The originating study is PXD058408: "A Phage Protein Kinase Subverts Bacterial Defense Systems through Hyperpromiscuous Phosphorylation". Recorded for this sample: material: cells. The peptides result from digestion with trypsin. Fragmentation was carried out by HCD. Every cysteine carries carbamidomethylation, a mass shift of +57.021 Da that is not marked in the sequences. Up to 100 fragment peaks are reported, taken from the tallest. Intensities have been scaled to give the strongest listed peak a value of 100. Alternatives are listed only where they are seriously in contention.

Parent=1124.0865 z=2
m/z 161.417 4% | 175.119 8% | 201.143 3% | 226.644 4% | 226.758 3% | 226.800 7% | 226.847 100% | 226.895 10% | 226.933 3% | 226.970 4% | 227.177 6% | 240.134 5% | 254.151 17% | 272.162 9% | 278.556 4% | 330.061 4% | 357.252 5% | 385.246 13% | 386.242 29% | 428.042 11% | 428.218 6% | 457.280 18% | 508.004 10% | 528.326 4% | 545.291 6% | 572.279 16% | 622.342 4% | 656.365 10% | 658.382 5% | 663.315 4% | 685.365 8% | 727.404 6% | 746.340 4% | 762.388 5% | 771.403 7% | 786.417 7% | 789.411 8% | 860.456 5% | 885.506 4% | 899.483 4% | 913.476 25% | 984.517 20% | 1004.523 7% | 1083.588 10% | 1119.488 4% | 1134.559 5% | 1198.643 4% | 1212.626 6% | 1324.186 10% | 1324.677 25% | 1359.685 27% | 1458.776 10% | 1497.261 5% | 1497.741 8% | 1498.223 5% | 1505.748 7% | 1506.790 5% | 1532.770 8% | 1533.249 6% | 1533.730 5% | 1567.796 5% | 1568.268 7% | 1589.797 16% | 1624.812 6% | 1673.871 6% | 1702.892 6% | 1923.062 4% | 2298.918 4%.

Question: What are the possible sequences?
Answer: {"VSTGSLIMVFEVAGEAGAAAPAAK": "99%"}

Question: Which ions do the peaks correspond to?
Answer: internal AAP = 240.134 | y3-NH3 = 272.162 | y4 = 386.242 | y5 = 457.280 | b6 = 545.291 | y8 = 656.365 | b7 = 658.382 | y9 = 727.404 | b8-H2O = 771.403 | b8 = 789.411 | y19-H2O++ = 899.483 | y11 = 913.476 | y12 = 984.517 | y13 = 1083.588 | y14 = 1212.626 | y15 = 1359.685 | y16 = 1458.776 | y17 = 1589.797 | y18 = 1702.892

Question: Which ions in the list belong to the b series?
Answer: b6, b7 and b8.

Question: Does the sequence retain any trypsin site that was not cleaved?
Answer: Count: 0.